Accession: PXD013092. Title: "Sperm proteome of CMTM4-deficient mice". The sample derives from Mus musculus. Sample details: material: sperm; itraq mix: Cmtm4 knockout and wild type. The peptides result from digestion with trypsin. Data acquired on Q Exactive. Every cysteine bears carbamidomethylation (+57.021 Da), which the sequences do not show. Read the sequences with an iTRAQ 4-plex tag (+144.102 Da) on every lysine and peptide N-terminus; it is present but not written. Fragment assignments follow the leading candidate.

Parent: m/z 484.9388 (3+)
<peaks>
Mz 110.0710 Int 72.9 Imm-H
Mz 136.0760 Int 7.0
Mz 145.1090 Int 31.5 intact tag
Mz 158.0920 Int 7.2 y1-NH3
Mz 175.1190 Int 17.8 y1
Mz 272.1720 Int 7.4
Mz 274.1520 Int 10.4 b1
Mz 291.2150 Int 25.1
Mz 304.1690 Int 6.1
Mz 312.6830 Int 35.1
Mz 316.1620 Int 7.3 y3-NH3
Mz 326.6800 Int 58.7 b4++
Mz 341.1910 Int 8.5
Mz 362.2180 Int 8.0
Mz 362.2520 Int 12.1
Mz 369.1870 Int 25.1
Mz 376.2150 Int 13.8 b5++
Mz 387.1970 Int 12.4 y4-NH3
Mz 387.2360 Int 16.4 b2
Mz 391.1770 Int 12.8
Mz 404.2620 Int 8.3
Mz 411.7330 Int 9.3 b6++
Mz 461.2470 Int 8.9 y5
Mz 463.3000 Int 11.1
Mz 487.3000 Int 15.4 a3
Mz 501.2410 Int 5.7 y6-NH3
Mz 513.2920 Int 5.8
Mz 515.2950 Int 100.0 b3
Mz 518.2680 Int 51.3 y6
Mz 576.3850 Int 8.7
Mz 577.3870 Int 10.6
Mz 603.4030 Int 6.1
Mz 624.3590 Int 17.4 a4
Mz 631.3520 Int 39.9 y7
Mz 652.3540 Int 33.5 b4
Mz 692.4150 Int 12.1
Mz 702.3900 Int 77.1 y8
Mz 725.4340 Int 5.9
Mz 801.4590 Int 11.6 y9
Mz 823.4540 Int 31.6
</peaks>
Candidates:
* ELQHVALGGAGTR	confident, 99%
Molecular formula: C59[13C]3H105N20[15N]O19
Monoisotopic mass: 1451.7967 Da
Mass error: -1.4 ppm
Precursor neutral mass: 1451.795 Da
Residues the ladder does not order: G9-T12